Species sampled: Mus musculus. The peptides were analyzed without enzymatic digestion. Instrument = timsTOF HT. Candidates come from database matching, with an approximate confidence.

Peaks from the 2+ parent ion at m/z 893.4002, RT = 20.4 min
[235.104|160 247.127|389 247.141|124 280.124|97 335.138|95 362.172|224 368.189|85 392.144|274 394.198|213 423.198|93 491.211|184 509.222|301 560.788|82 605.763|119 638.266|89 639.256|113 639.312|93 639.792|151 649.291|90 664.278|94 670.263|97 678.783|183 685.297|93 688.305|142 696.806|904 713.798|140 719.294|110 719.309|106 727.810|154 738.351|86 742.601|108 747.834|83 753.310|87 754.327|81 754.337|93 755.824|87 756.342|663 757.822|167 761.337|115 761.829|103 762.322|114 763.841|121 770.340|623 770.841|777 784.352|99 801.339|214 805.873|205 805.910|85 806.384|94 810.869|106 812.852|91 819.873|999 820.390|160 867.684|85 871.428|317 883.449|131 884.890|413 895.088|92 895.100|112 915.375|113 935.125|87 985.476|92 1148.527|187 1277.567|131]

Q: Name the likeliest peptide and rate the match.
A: AISNNKDQGGYEDFVE
Confidence: 99%

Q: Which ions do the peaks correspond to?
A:
| m/z | ion |
|---|---|
| 247.13 | y2 |
| 362.17 | internal DFV |
| 368.19 | b4-H2O |
| 392.14 | internal EDF |
| 394.20 | y3 |
| 491.21 | y4-H2O |
| 509.22 | y4 |
| 638.27 | y5 |
| 696.81 | b13²⁺ |
| 757.82 | y13²⁺ |
| 761.34 | b14-H2O²⁺ |
| 761.83 | b14-NH3²⁺ |
| 770.34 | b14²⁺ |
| 770.84 | b14²⁺+i |
| 801.34 | y6 |
| 810.87 | b15-H2O²⁺ |
| 819.87 | b15²⁺ |
| 871.43 | b8 |
| 884.89 | precursor-NH3²⁺ |
| 915.38 | y8 |
| 985.48 | b10 |
| 1148.53 | b11 |
| 1277.57 | b12 |

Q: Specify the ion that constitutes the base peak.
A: That peak, m/z 819.873, is b15²⁺: the first 15 residues (AISNNKDQGGYEDFV), charge 2+.